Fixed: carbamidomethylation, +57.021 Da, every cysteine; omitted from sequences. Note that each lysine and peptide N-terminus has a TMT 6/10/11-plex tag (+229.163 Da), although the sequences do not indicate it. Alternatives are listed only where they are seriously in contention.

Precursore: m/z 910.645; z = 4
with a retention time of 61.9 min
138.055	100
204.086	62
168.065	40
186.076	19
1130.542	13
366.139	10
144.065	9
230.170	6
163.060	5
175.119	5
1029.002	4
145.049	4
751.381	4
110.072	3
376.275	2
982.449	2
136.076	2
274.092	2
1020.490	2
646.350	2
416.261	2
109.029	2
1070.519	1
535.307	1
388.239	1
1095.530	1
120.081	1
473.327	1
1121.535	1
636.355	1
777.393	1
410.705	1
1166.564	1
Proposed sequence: GTFTDCALAN(HexNAc3Hex6)MTEQIR with an M+1 precursor
P(correct): 0.90
Other contenders: nothing close
Modifications: an N-glycan of composition HexNAc3Hex6 on N10
Molecular formula: C143[13C]4H241N26[15N]O74S2
Organism: Homo sapiens
Measured neutral mass: 3638.551 Da (M+1 peak)
Order not fixed by the main ion series: G1-T2, C6-A7, T12-E13, Q14-I15
Fragment annotation:
120.081 → Imm-F
138.055 → HexNAc fragment
144.065 → HexNAc fragment
168.065 → HexNAc-2H2O
175.119 → y1
186.076 → HexNAc-H2O
204.086 → HexNAc
230.170 → whole tag
366.139 → HexHexNAc
388.239 → b2
416.261 → y3
535.307 → b3
636.355 → b4
646.350 → y5
751.381 → b5
777.393 → y6
982.449 → b7
1029.002 → Y0 2+
1095.530 → b8
1130.542 → Y1 2+
1166.564 → b9

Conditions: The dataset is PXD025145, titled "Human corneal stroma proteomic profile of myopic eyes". The sample under study is from Homo sapiens. Cross-sectional case-control study comparing the corneal stroma proteome of eyes with low versus high myopia, using lenticules removed during small incision lenticule extraction surgery. Nine eyes per group were pooled into three mixtures per group, labelled with TMT and analysed together in one multiplex split into fractions; key proteins were validated by PRM. Sample details: run type: fraction series; material: corneal stroma tissue (surgical lenticule); clinical group: myopia; tmt channels: low myopia (3 pools) and high myopia (3 pools); fraction: fraction 5. The protease used was trypsin. MS/MS on Q Exactive, fragmentation by HCD.